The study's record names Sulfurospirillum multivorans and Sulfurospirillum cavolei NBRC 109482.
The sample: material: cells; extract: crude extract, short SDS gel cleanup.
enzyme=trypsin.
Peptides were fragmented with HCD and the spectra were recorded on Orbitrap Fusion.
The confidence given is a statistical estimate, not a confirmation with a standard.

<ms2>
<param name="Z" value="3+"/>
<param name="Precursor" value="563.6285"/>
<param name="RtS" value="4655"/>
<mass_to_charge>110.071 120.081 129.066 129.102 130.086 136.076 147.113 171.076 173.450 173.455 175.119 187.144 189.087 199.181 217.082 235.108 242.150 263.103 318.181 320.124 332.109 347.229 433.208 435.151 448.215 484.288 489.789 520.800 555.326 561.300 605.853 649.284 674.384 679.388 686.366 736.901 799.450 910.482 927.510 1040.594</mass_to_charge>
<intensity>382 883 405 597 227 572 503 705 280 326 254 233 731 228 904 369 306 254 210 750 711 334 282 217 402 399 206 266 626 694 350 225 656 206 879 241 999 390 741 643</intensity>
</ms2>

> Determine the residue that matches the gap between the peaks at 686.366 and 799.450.
Gap 113.084: leucine or isoleucine (L/I), residue mass 113.084.

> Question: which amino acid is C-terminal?
K = lysine.

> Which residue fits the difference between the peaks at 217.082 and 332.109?
The interval measures 115.027 and matches aspartate (D), residue mass 115.027.

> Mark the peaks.
mz,ion
147.11,y1 +K
347.23,y3 +SI
484.29,y4 +H
555.33,y5 +A
686.37,y6 +M
799.45,y7 +L
927.51,y8 +Q
1040.59,y9 +L
520.80,y9^2
605.85,y11^2 +GL
679.39,y12^2 +F
736.90,y13^2 +D
217.08,b2 +TD
332.11,b3 +D
649.28,b6 +FGL
129.10,y1-H2O
130.09,y1-NH3
910.48,y8-NH3
189.09,a2
235.11,DF-CO internal
242.15,LQ internal
263.10,DF internal
318.18,FGL internal
320.12,DFG internal
433.21,DFGL internal
435.15,DDFG internal
110.07,imm H
120.08,imm F

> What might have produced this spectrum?
  TDDFGLLQLMAHSIK: secure, 99%

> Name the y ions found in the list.
y1, y3, y4, y5, y6, y7, y8, y9, y11, y12 and y13.

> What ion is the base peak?
m/z 799.450 is assigned as y7, that is, the last 7 residues (LMAHSIK), charge 1+.

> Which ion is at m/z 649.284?
m/z 649.284 is labelled b6, which refers to the first 6 residues (TDDFGL), charge 1+.

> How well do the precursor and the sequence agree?
Computed m/z 563.6274, giving +2.0 ppm error.